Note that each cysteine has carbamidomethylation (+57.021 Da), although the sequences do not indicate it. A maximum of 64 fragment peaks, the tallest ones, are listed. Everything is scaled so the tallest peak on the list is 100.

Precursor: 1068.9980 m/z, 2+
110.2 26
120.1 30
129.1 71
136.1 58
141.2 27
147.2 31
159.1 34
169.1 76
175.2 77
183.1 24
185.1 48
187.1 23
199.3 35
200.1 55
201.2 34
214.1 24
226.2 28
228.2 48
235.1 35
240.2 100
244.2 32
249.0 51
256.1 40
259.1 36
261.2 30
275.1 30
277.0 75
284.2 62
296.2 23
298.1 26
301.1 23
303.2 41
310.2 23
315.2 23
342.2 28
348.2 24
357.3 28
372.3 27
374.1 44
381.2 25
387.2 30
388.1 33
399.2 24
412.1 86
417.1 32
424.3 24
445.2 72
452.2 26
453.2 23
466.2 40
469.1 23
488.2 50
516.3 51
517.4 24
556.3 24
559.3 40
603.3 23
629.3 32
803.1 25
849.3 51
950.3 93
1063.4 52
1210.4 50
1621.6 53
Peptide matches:
  M[Oxidation]EPAAPWQFITGYYQYR, firm
PTMs: oxidation on M1; Calculated mass: 2135.9775 Da; Explained intensity: 34%; Bonds covered: 11 of 16; Measured neutral mass: 2135.981 Da
Fragment assignments:
y7	950.3
y1	175.2
b2	277.0
b4	445.2
imm Y	136.1
y12	1621.6
y8	1063.4
y6	849.3
b5	516.3
a2	249.0
y9	1210.4
b3	374.1
y3	466.2
b2-H2O	259.1
imm W	159.1
y4	629.3

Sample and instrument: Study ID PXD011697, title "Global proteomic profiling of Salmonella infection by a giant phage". Source organism: Salmonella phage SPN3US. Conditions of this sample: material: cells; medium: M9CA medium with glucose. Digestion protease: trypsin. MS used: Orbitrap Fusion Lumos. Low-resolution MS/MS; allow 0.5 m/z on fragment masses.